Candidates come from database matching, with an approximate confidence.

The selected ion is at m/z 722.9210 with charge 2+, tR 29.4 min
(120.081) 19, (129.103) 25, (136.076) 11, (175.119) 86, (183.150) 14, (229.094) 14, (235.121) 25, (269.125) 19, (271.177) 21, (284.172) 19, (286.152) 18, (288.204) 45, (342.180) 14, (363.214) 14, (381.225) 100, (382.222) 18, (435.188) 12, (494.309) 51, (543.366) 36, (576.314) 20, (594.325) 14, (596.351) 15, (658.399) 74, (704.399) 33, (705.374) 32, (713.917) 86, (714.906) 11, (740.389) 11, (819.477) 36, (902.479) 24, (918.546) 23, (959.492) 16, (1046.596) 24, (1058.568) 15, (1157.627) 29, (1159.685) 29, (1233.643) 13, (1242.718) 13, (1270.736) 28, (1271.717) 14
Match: ERIQVFEGVVIR, probability 99%
Mods: none; Chemical formula: C65H109N19O18; Calculated mass: 1443.8198 Da; Error: +5.3 ppm; Backbone bonds with an ion: 10 of 11; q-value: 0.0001; Observed mass: 1443.827 Da; Stretches of unproven order: F6-E7
Marked peaks: 175.119 = y(1)+, 288.204 = y(2)+, 543.366 = y(5)+, 819.477 = y(7)+, 918.546 = y(8)+, 1046.596 = y(9)+, 1159.685 = y(10)+, 658.399 = y(11)++, 286.152 = b(2)+, 902.479 = b(7)+, 959.492 = b(8)+, 1058.568 = b(9)+, 1157.627 = b(10)+, 1270.736 = b(11)+, 271.177 = y(2)-NH3+, 269.125 = b(2)-NH3+, 381.225 = b(3)-H2O+, 1242.718 = a(11)+, 713.917 = prec-H2O++, 120.081 = imm. F

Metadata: In terms of species, the sample is from Desulfofundulus sp. TPOSR. Enzyme used for proteolysis: trypsin. Data were collected with HCD fragmentation on Orbitrap Exploris 480.